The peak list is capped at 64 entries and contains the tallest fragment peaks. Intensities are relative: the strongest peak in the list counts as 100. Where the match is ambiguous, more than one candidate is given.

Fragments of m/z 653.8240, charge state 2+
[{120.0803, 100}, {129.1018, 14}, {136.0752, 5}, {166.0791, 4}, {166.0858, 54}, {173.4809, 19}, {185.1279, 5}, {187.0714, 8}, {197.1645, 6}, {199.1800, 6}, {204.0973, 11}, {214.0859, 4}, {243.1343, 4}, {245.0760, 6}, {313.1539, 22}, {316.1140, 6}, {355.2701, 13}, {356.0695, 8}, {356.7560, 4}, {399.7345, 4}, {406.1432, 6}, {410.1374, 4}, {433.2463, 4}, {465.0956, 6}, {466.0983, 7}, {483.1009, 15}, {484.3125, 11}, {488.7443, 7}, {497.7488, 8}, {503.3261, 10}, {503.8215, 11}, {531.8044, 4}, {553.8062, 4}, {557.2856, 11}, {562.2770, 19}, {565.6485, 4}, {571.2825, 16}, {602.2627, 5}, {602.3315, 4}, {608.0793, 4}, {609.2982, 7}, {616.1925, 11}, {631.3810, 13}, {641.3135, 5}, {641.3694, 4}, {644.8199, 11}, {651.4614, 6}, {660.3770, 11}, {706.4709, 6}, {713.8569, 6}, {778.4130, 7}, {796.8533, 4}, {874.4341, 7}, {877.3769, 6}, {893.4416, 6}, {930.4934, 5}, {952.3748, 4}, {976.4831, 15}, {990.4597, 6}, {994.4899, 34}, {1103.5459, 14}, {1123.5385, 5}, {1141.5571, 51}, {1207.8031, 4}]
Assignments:
* 120.0803 = immonium F
* 166.0858 = y1
* 243.1343 = int. IE
* 313.1539 = y2
* 355.2701 = b3
* 410.1374 = int. FM[Oxidation]D
* 484.3125 = b4
* 488.7443 = b8-H2O²⁺
* 497.7488 = b8²⁺
* 562.2770 = b9-H2O²⁺
* 571.2825 = b9²⁺
* 631.3810 = b5
* 644.8199 = precursor-H2O²⁺
* 778.4130 = b6
* 893.4416 = b7
* 930.4934 = b8-CH4SO
* 952.3748 = y7
* 976.4831 = b8-H2O
* 994.4899 = b8
* 1123.5385 = b9-H2O
* 1141.5571 = b9
Potential peptides: {"KLIEFM[Oxidation]DTFF": "confident"}
Mods: oxidation on M6
Chemical formula: C63H91N11O17S
Calculated mass: 1305.6315 Da
Error: +1.5 ppm
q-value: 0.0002
Protein match: Very long chain fatty acid elongase 5 (ELOVL5, Q9NYP7)
Taxon: Homo sapiens
Observed mass: 1305.633 Da
Order not fixed by the main ion series: K1-I3

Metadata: The biological source of the sample is Homo sapiens. Experimental condition: run type: fraction series; strain: SK-N-MC expressing HLA-A*02:01; material: cells; health: Ewing sarcoma; treatment: interferon gamma; dose: 100 IU/mL; time: 24 h; extract: HLA class I peptides (bb7.2 immunoprecipitation); fraction: 2. Which protease was used? None; the peptides were measured undigested. For these measurements the instrument was Orbitrap Fusion and fragmentation was done by HCD.